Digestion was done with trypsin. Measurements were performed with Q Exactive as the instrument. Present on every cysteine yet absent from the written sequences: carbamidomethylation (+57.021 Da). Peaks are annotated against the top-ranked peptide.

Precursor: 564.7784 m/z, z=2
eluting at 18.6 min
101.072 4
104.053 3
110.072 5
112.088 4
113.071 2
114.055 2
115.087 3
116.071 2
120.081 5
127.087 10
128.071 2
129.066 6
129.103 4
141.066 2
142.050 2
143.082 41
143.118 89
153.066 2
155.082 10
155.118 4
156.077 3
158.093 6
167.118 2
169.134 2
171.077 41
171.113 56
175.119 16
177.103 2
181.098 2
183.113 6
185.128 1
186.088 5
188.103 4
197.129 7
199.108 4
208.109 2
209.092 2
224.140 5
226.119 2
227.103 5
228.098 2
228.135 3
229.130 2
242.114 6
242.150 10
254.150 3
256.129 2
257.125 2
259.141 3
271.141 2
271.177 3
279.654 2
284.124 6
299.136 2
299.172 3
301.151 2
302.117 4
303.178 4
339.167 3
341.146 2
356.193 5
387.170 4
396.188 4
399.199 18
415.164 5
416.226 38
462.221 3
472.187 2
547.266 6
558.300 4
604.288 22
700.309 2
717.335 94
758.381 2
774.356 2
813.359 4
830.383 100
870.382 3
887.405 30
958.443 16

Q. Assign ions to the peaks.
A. 175.119 (y1+ +R), 303.178 (y3+ +GA), 416.226 (y4+ +P[Oxidation]), 547.266 (y5+ +M), 604.288 (y6+ +G), 717.335 (y7+ +P[Oxidation]), 830.383 (y8+ +P[Oxidation]), 887.405 (y9+ +G), 958.443 (y10+ +A), 171.113 (b2+ +GL), 242.150 (b3+ +A), 299.172 (b4+ +G), 158.093 (y1-NH3+), 229.130 (y2-NH3+), 399.199 (y4-NH3+), 700.309 (y7-NH3+), 813.359 (y8-NH3+), 870.382 (y9-NH3+), 224.140 (b3-H2O+), 143.118 (a2+), 271.177 (a4+), 101.072 (internal-AG-CO), 129.066 (internal-AG), 143.082 (internal-GP[Oxidation]-CO), 171.077 (internal-GP[Oxidation]), 185.128 (internal-LA), 199.108 (internal-P[Oxidation]P[Oxidation]-CO), 227.103 (internal-P[Oxidation]P[Oxidation]), 242.114 (internal-AGP[Oxidation]), 284.124 (internal-GP[Oxidation]P[Oxidation]), 302.117 (internal-P[Oxidation]GM), 341.146 (internal-GP[Oxidation]P[Oxidation]G), 415.164 (internal-P[Oxidation]P[Oxidation]GM), 472.187 (internal-P[Oxidation]GMP[Oxidation]G), 104.053 (imm M), 112.088 (imm R-NH3)

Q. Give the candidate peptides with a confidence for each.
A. GLAGP[Oxidation]P[Oxidation]GMP[Oxidation]GAR (fairly confident, 90%)

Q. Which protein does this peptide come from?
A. Collagen type III alpha 1 chain (COL3A1, A0A9L0T3T3), residues 954 to 965.

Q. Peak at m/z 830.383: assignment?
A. m/z 830.383 is y8+: the last 8 residues (PPGMPGAR), charge 1+.

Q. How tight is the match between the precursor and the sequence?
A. The calculated m/z comes out at 564.7769, for an error of +2.6 ppm.

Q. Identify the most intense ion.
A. That's y8+ at m/z 830.383, in other words the last 8 residues (PPGMPGAR), charge 1+.